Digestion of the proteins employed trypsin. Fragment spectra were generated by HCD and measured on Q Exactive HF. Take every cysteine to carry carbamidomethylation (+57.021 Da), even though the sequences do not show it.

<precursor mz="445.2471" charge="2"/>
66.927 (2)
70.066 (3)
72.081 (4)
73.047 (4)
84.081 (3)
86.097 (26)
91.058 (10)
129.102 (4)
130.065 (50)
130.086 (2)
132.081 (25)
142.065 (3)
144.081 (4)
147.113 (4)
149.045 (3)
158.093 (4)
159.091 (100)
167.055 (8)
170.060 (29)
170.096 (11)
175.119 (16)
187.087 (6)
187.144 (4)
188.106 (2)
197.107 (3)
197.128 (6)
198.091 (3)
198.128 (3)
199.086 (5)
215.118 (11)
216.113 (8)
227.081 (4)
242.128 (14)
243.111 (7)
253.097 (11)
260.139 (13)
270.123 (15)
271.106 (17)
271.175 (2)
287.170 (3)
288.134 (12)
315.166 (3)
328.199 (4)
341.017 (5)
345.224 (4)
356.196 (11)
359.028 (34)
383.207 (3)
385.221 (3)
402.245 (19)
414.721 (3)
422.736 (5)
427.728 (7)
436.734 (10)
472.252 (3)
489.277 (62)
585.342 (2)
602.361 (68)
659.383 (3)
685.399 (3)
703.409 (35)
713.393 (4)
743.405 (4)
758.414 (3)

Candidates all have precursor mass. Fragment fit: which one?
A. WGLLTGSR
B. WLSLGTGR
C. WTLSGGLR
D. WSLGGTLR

C, namely WTLSGGLR. Matched b and y ions per candidate: 2 for A, 2 for B, 7 for C and 2 for D.

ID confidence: 99%
Fragment ions: [(175.119, "y1"), (345.224, "y3"), (402.245, "y4"), (489.277, "y5"), (602.361, "y6"), (703.409, "y7"), (288.134, "b2"), (158.093, "y1-17"), (271.175, "y2-17"), (328.199, "y3-17"), (385.221, "y4-17"), (472.252, "y5-17"), (685.399, "y7-18"), (270.123, "b2-18"), (383.207, "b3-18"), (260.139, "a2"), (436.734, "precursor-17^2"), (315.166, "LSGG internal"), (86.097, "immonium L/I"), (159.091, "immonium W")]